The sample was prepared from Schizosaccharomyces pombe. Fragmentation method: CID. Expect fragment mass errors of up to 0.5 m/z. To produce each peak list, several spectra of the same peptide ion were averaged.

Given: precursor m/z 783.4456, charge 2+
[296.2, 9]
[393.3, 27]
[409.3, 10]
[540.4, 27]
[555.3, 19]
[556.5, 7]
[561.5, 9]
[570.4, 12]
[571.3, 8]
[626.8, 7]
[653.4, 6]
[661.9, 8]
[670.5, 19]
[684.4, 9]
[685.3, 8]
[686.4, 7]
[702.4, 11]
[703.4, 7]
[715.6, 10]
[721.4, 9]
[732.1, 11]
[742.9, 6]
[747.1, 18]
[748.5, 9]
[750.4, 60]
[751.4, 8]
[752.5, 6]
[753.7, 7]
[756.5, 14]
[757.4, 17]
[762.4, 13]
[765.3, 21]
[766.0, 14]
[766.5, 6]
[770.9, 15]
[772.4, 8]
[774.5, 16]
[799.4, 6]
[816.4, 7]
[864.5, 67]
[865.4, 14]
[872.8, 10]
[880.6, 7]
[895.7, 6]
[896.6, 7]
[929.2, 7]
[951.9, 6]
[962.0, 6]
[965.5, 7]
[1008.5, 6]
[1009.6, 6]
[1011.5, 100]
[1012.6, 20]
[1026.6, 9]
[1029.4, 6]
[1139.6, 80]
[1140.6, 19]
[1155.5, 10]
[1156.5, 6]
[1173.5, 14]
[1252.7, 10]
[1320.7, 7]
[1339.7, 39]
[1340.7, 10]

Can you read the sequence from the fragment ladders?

Neutral precursor mass: 1564.877 Da, from m/z 783.4456 at charge 2+.

y ions: C-terminus first, starting mass water plus a proton (19.018):
y? 393.3: +374.3 = an unassigned stretch
y? 540.4: +147.1 = F
y? 653.4: +113.0 = L/I
y? 750.4: +97.0 = P
y? 864.5: +114.1 = N
y? 1011.5: +147.0 = F
y? 1139.6: +128.1 = K/Q
y? 1252.7: +113.1 = L/I
y? 1339.7: +87.0 = S
Whole peptide (MH+) minus the last y ion: 226.2 = possibly E + P, or L/I + L/I (order not shown)

The b ladder begins at 1.007 (a proton) and is read from the N-terminus:
b? 555.3: +554.3 = an unassigned stretch
b? 702.4: +147.1 = F
b? 816.4: +114.0 = N
b? 1026.6: +210.2 = possibly L/I + P (order not shown)
b? 1320.7: +294.1 = possibly F + F, or F + M(+15.99), or M + Y, or M(+15.99) + M(+15.99) (order not shown)
What remains between the final b ion and the whole peptide (MH+, less water)? 227.2 = possibly A + R, or K/Q + V, or L/I + N (order not shown)

Joining the ladders at b 1320.7 and y 393.3: 147.1 = F

Putting the steps together: <gap 226.2>SL(K/Q)FNPLFF<gap 227.2>. This is not a full sequence. L stands for leucine or isoleucine, which have the same mass.

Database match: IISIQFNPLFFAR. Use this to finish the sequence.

226.2 = II (calculated 226.168)
227.2 = AR (calculated 227.138)
The peptide's calculated mass is 1564.877 Da.

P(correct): 0.99
Annotation: {"b3-H2O": 296.2, "y3": 393.3, "b4-H2O": 409.3, "y4": 540.4, "b5": 555.3, "y9++": 570.4, "y10++": 626.8, "y5": 653.4, "y11++": 670.5, "b6-H2O": 684.4, "b6": 702.4, "y6": 750.4, "y6 13C": 751.4, "p-H2O++": 774.5, "b7-NH3": 799.4, "b7": 816.4, "y7": 864.5, "y7 13C": 865.4, "b8-NH3": 896.6, "b9-H2O": 1008.5, "b9-NH3": 1009.6, "y8": 1011.5, "y8 13C": 1012.6, "b9": 1026.6, "y9": 1139.6, "y9 13C": 1140.6, "y10": 1252.7, "b11": 1320.7, "y11": 1339.7, "y11 13C": 1340.7}